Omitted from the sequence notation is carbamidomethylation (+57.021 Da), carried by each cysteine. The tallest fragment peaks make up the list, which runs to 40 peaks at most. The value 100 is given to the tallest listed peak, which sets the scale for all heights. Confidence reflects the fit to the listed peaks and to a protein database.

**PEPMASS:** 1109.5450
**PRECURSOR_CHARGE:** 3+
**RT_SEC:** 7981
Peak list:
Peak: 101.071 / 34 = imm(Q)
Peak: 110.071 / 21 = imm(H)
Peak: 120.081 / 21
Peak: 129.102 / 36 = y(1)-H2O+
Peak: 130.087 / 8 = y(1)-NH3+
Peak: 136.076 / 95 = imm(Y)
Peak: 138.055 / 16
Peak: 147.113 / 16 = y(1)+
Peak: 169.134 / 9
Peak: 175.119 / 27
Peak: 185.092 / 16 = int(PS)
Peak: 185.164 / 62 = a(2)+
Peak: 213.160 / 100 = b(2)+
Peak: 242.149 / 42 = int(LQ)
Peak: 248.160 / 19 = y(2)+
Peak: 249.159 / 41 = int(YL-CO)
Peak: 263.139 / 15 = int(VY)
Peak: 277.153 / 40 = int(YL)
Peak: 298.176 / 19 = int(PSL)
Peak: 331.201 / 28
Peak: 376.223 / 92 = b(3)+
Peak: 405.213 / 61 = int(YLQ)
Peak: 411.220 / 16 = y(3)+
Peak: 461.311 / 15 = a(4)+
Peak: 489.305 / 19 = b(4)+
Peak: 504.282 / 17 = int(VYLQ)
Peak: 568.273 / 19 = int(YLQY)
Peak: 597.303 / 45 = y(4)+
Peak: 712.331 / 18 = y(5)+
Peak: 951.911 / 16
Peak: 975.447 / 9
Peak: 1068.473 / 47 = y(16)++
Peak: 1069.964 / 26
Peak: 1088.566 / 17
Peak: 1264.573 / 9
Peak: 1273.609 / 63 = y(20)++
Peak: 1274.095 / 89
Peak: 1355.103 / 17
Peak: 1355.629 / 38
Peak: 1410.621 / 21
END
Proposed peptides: {"IVYLQYPSLIPHHQCSQLCLYDWYTK picked at isotope +1": "likely, 65%", "IVYLQYPSLIPHHQ(deam)CSQLCLYDWYTK": "long shot, 15%", "IVYLQYPSLIPHHQCSQ(deam)LCLYDWYTK": "long shot, 10%"}

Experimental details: The analysed material came from Homo sapiens. Sample details: strain: primary erythroid progenitor (CFU-E) cells; material: whole cell lysate; clinical group: healthy donor; treatment: unstimulated, growth factor deprived; method: label-free LC-MS/MS, Q Exactive. enzyme=trypsin. The data were collected using HCD fragmentation.